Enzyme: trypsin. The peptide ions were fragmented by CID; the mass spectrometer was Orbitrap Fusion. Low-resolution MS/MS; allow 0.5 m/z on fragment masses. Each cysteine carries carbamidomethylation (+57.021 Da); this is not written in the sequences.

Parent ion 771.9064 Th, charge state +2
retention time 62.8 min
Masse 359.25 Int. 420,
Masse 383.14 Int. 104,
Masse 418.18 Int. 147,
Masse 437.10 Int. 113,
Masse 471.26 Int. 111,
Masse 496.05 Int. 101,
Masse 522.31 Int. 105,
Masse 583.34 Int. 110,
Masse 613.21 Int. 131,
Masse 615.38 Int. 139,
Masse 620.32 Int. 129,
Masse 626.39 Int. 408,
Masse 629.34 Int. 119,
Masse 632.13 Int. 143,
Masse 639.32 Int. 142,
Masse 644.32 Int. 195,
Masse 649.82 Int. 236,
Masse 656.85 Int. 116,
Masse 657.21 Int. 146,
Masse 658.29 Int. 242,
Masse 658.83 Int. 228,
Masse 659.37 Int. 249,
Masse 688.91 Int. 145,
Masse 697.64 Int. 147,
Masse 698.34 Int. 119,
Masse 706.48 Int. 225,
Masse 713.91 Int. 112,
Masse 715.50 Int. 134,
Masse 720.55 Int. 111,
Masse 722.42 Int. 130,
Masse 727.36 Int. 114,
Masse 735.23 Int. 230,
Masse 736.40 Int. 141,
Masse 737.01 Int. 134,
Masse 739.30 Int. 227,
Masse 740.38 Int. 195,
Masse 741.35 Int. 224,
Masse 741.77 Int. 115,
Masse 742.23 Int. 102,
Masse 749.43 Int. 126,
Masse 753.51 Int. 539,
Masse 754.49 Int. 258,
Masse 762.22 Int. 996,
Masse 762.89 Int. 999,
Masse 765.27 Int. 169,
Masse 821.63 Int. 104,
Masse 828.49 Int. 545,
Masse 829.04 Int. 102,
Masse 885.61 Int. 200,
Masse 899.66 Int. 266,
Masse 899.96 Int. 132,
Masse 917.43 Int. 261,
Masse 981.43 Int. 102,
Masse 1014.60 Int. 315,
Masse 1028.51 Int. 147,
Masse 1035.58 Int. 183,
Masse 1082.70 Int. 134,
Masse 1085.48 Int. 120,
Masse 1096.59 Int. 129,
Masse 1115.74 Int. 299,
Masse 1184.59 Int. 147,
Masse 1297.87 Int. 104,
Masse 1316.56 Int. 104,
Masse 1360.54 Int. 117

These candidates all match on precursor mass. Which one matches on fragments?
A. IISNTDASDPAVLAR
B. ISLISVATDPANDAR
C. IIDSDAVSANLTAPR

A fits best. The b and y ions that match come to 16 for A, 4 for B and 7 for C.

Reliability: firm, 99%
Fragment ions: 762.89 is parent-H2O²⁺ | 828.49 is y8 | 359.25 is y3 | 626.39 is y6 | 1014.60 is y10 | 899.66 is y9 | 917.43 is b9 | 658.83 is y13²⁺ | 741.35 is y7 | 644.32 is b6 | 1184.59 is b12 | 615.38 is y12²⁺ | 715.50 is y14²⁺ or b7 | 1085.48 is b11 | 698.34 is b7-NH3 | 1316.56 is y13